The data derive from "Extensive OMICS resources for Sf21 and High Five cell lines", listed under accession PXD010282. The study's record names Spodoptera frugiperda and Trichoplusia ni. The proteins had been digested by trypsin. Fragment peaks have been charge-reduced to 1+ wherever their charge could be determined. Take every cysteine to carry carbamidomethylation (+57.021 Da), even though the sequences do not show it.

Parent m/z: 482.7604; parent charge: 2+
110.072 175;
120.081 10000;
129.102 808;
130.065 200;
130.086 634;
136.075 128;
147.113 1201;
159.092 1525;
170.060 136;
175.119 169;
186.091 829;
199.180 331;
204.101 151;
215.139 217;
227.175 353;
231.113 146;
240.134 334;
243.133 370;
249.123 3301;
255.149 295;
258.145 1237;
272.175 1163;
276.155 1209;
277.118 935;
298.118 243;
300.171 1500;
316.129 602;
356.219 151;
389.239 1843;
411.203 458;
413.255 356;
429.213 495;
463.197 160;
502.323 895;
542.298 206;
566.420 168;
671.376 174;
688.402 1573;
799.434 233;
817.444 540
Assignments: 147.113 -> y1 +K, 276.155 -> y2 +E, 389.239 -> y3 +L, 502.323 -> y4 +L, 688.402 -> y5 +W, 817.444 -> y6 +E, 277.118 -> b2 +FE, 463.197 -> b3 +W, 129.102 -> y1-H2O, 130.086 -> y1-NH3, 258.145 -> y2-H2O, 671.376 -> y5-NH3, 799.434 -> y6-H2O, 249.123 -> a2, 199.180 -> internal LL-CO, 215.139 -> internal LE-CO, 227.175 -> internal LL, 243.133 -> internal LE, 272.175 -> internal WL-CO, 298.118 -> internal EW-H2O, 300.171 -> internal WL, 316.129 -> internal EW, 356.219 -> internal LLE, 411.203 -> internal EWL-H2O, 413.255 -> internal WLL, 429.213 -> internal EWL, 542.298 -> internal EWLL, 120.081 -> imm F, 159.092 -> imm W
Ranked matches:
* FEWLLEK (confidence 50%)
* FEWILEK (confidence 50%)